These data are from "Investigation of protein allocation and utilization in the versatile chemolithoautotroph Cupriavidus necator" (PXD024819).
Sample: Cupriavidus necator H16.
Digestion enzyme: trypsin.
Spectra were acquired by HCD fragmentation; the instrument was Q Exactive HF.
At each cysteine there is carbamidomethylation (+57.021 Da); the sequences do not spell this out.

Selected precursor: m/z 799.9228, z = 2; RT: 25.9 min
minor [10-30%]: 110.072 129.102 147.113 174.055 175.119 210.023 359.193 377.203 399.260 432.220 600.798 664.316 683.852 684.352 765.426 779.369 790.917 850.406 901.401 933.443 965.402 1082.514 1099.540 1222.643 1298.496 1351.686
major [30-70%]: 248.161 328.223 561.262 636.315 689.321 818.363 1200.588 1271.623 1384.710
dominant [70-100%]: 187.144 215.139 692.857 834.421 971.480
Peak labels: 147.11 -> y1, 248.16 -> y2, 377.20 -> y3, 664.32 -> y6, 834.42 -> y8, 971.48 -> y9, 1099.54 -> y10, 1200.59 -> y11, 600.80 -> y11 2+, 1271.62 -> y12, 636.32 -> y12 2+, 1384.71 -> y13, 692.86 -> y13 2+, 215.14 -> b2, 328.22 -> b3, 399.26 -> b4, 765.43 -> b7, 1222.64 -> b12, 1351.69 -> b13, 129.10 -> y1-H2O, 359.19 -> y3-H2O, 1082.51 -> y10-NH3, 683.85 -> y13-H2O 2+, 187.14 -> a2, 790.92 -> precursor-H2O 2+, 110.07 -> imm(H), 684.35 -> y13-H2O 2+ 13C
Peptide candidates:
1. TILATQHGLSAEETK (99%)
Elemental formula: C68H115N19O25; Error: -0.1 ppm; Protein: Aspartate-semialdehyde dehydrogenase (asd, Q0K8H1); Location: 202-216; Species: Cupriavidus necator; Residues the ladder does not order: T1-I2, G8-L9, S10-E12